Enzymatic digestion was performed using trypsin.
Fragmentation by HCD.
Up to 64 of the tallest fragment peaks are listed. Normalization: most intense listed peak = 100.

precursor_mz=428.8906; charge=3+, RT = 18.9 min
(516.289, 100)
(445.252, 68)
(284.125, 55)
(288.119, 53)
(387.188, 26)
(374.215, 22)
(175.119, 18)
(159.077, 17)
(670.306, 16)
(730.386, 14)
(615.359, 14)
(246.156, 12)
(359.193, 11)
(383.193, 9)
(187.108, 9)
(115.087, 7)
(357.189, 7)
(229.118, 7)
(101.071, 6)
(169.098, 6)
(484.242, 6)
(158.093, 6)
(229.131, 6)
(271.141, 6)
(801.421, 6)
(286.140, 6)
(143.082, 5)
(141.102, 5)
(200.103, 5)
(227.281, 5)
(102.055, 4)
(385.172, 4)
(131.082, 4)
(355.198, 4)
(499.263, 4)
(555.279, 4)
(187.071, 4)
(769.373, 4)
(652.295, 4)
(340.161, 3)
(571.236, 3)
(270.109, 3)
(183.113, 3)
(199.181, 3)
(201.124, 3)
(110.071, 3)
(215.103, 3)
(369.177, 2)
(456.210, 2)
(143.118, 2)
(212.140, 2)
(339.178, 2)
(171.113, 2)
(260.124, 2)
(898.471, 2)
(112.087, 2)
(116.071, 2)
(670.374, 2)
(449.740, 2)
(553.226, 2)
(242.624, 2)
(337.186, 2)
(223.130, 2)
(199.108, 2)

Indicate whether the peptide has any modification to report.
None.

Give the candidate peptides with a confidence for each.
TGEVPADVAAQAR
Match probability: 99%
Close rivals: none in contention

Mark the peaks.
516.29 is y5 | 445.25 is y4 | 284.13 is int PAD | 288.12 is b3 | 387.19 is b4 | 374.22 is y3 | 175.12 is y1 | 159.08 is b2 | 670.31 is b7 | 730.39 is y7 | 615.36 is y6 | 246.16 is y2 | 359.19 is a4 | 383.19 is int GEVP | 187.11 is int DV-28 | 115.09 is int AA-28 | 357.19 is y3-17 | 229.12 is int EV | 101.07 is immonium Q | 169.10 is int PA | 484.24 is b5 | 158.09 is y1-17 | 229.13 is y2-17 | 271.14 is int AAQ | 801.42 is y8 | 286.14 is int GEV | 143.08 is int AA | 141.10 is int PA-28 | 200.10 is int AQ | 102.06 is immonium E | 131.08 is a2 | 499.26 is y5-17 | 555.28 is b6 | 187.07 is int GE | 769.37 is b8 | 652.30 is b7-18 | 270.11 is b3-18 | 201.12 is int EV-28 | 215.10 is int DV | 369.18 is b4-18 | 143.12 is int VA-28 | 171.11 is int VA | 260.12 is a3 | 898.47 is y9 | 112.09 is immonium R-17 | 449.74 is y9^2+ | 223.13 is y4^2+

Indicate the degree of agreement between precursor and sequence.
Error in ppm: +2.3 (calculated m/z 428.8896).

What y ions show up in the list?
y1, y2, y3, y4, y5, y6, y7, y8 and y9.

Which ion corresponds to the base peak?
At m/z 516.289 the ion is y5, which denotes the last 5 residues (AAQAR), charge 1+.

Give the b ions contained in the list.
b2, b3, b4, b5, b6, b7 and b8.